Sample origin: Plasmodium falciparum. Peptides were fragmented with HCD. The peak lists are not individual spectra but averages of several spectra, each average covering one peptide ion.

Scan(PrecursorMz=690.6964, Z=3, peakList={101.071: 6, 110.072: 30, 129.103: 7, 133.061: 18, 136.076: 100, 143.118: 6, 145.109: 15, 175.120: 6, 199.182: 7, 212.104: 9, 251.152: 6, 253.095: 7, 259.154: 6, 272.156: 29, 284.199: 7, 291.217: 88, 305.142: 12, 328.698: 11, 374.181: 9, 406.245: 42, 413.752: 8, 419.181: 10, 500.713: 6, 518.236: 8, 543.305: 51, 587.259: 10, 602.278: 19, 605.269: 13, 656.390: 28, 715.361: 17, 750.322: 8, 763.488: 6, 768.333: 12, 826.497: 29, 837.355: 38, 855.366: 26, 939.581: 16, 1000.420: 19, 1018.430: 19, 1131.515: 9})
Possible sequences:
#1 (+144.10)-NDGSSYSYILGILHDK(+144.10) [firm]
Modified residues: an iTRAQ 4-plex tag on the N-terminus and an iTRAQ 4-plex tag on K16
Formula: C87[13C]6H144N22[15N]2O29
Explained intensity: 83%
Cleavages seen: 13 of 15
Residues the ladder does not order: G3-S4, G11-I12
What each peak is: 110.072 (H immonium) | 136.076 (Y immonium) | 145.109 (tag ion) | 251.152 (int(LH)) | 253.095 (int(HD)) | 259.154 (b1) | 272.156 (y3++) | 284.199 (int(ILG)) | 291.217 (y1) | 328.698 (y4++) | 374.181 (b2) | 406.245 (y2) | 413.752 (y6++) | 518.236 (b4) | 543.305 (y3) | 587.259 (b5-H2O) | 605.269 (b5) | 656.390 (y4) | 750.322 (b6-H2O) | 768.333 (b6) | 826.497 (y6) | 837.355 (b7-H2O) | 855.366 (b7) | 939.581 (y7) | 1000.420 (b8-H2O) | 1018.430 (b8) | 1131.515 (b9)